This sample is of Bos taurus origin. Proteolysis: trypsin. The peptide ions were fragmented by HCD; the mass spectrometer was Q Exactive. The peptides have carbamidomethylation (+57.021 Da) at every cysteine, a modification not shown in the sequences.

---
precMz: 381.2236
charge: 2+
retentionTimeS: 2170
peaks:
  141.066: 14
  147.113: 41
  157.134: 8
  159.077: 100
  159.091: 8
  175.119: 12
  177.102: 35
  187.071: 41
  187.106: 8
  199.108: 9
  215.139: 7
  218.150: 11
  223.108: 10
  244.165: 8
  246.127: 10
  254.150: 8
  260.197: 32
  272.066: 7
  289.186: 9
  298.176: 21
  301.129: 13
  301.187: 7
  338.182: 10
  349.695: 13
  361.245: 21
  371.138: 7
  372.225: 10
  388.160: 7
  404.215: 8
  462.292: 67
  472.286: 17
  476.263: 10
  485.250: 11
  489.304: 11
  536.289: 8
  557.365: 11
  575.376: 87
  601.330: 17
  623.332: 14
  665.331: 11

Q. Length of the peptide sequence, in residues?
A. 7 residues in total.

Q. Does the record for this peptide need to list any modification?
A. No modification to report.

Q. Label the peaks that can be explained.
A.
y1 147.113
y2 260.197
y3 361.245
y4 462.292
y5 575.376
b2 187.071
y5-H2O 557.365
a2 159.077
internal LT 215.139

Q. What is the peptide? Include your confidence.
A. DALTTLK 99%

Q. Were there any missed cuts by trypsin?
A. None.

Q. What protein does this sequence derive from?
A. Leucine-rich PPR motif-containing protein, mitochondrial (LRPPRC, A0AAA9SR44), residues 1132 to 1138.

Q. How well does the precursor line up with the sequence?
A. The calculated m/z comes out at 381.2238, for an error of -0.6 ppm.